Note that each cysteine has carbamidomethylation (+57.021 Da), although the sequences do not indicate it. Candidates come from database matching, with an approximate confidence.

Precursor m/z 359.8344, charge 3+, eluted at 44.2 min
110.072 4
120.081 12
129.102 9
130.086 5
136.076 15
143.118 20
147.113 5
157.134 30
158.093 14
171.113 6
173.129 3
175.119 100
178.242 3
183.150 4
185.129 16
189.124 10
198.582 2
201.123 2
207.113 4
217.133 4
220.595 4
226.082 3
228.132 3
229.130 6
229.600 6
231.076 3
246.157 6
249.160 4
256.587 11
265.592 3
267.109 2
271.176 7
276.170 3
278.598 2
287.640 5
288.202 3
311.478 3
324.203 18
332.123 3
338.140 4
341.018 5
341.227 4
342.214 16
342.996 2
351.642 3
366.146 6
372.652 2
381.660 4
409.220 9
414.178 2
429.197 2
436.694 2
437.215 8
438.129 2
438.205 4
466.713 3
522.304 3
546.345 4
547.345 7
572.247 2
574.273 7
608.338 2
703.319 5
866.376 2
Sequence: TTISDIYAR, carrying a calcium ion in place of two protons (+37.947 Da) at an undetermined site
Match probability: 0.90
Peak identities: 136.08 is imm Y, 158.09 is y1-NH3, 175.12 is y1, 229.13 is y2-NH3, 246.16 is y2, 338.14 is y5++, 372.65 is y6-H2O++, 381.66 is y6++, 409.22 is y3, 429.20 is y7-H2O++, 438.21 is y7++, 522.30 is y4

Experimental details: The sample derives from Moorella thermoacetica ATCC 39073. Sample details: strain: ATCC 39073. Proteolysis was carried out with trypsin. MS/MS on Orbitrap Fusion Lumos, fragmentation by HCD.